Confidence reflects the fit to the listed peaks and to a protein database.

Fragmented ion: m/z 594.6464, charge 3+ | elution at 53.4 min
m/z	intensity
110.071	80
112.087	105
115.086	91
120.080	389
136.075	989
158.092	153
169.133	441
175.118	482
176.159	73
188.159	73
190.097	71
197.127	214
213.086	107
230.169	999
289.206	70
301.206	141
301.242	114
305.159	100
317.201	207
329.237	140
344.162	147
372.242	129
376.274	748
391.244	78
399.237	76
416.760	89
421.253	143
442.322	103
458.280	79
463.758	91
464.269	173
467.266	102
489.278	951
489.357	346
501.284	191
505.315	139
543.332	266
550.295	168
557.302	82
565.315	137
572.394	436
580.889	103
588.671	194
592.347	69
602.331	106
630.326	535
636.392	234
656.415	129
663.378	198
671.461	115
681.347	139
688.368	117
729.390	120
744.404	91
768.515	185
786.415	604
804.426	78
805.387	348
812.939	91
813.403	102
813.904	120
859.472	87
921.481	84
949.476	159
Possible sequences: {"(+229.16)-SFQ(+0.98)PDTGRIEVFR": "95%"}
Mods: a TMT 6/10/11-plex tag on the N-terminus and deamidation on Q3 | Elemental formula: C77[13C]4H125N20[15N]O24 | Theoretical neutral mass: 1780.9311 Da | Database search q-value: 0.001 | Precursor neutral mass: 1780.917 Da
Peak labels: [(112.087, "imm R-NH3"), (120.080, "imm F"), (158.092, "y1-NH3"), (175.118, "y1"), (230.169, "intact tag"), (289.206, "a1"), (305.159, "y2-NH3"), (317.201, "b1"), (421.253, "y3"), (464.269, "b2"), (489.278, "y8 2+"), (550.295, "y4"), (565.315, "a3"), (663.378, "y5"), (681.347, "b10 2+"), (805.387, "b5"), (859.472, "y7-NH3")]

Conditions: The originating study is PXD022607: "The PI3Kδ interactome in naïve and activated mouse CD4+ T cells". Origin (species): Mus musculus. Conditions of this sample: material: CD4+ T cell blasts; extract: streptavidin affinity purification; mixed: p110δ-AviTag vs control pull-down, unstimulated vs TCR-stimulated. Proteins were proteolysed with trypsin. The spectra come from Q Exactive Plus, and fragmentation was by HCD.